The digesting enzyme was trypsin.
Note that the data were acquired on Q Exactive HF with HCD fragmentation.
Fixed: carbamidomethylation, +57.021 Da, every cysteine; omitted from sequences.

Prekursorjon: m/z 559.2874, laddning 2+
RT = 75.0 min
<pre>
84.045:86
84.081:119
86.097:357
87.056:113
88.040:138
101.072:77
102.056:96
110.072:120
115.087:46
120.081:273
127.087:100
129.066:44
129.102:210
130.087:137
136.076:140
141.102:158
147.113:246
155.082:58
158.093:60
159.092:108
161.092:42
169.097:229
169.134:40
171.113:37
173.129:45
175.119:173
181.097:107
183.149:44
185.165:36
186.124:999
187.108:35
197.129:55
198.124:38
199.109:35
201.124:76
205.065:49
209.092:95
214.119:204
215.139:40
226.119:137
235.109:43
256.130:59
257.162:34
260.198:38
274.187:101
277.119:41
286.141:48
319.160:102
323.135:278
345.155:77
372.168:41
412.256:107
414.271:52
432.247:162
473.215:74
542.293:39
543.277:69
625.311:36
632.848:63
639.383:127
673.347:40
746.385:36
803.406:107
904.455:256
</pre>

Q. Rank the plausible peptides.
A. NVTGWQLGDK
Probability: 99%

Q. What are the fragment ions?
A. 84.045 -> imm(Q-NH3) | 84.081 -> imm(K-NH3) | 86.097 -> imm(L/I) | 87.056 -> a1 | 88.040 -> imm(D) | 101.072 -> imm(Q) | 129.102 -> y1-H2O | 130.087 -> y1-NH3 | 147.113 -> y1 | 159.092 -> imm(W) | 171.113 -> int(LG) | 173.129 -> int(VT-CO) | 186.124 -> a2 | 201.124 -> int(VT) | 214.119 -> b2 | 286.141 -> int(LGD) | 319.160 -> y3 | 345.155 -> int(TGW) | 372.168 -> int(GWQ) | 432.247 -> y4 | 473.215 -> int(TGWQ) | 542.293 -> y5-H2O | 543.277 -> y5-NH3 | 746.385 -> y6 | 803.406 -> y7 | 904.455 -> y8